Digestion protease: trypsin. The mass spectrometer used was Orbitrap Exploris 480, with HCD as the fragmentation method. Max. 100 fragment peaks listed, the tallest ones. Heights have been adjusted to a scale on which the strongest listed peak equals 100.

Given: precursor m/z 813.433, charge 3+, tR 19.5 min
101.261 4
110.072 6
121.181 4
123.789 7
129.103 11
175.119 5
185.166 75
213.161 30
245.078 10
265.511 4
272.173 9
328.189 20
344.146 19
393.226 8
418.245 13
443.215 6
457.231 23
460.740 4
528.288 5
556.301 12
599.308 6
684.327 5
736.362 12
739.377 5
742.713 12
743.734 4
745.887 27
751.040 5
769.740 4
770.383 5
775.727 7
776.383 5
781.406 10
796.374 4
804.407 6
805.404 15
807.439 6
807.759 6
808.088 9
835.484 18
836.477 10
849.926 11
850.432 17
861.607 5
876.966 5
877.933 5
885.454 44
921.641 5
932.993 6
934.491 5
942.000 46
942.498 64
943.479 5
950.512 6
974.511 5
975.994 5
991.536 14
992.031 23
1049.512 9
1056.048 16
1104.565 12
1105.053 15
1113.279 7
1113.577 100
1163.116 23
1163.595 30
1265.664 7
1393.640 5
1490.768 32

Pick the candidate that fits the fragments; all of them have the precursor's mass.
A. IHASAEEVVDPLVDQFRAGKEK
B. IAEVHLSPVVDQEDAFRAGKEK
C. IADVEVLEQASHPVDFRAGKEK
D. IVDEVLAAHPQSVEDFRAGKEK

D, sequence IVDEVLAAHPQSVEDFRAGKEK.

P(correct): 99%
Labelled peaks:
110.072 → Imm-H
129.103 → y1-H2O
185.166 → a2
213.161 → b2
245.078 → internal-DE
328.189 → b3
344.146 → internal-VDE
393.226 → internal-LAAH
418.245 → y7++
443.215 → internal-VDEV
457.231 → b4
556.301 → b5
742.713 → y20+++
745.887 → y13++
805.404 → y14-H2O++
807.439 → precursor-H2O+++
807.759 → precursor-NH3+++
808.088 → precursor-NH3+++ M+1
835.484 → y7
849.926 → y15++
850.432 → y15++ M+1
885.454 → y16++
932.993 → y17-H2O++
942.000 → y17++
942.498 → y17++ M+1
950.512 → y8
991.536 → y18++
992.031 → y18++ M+1
1056.048 → y19++
1104.565 → y20-H2O++
1105.053 → y20-NH3++
1113.577 → y20++
1163.116 → y21++
1265.664 → y11
1490.768 → y13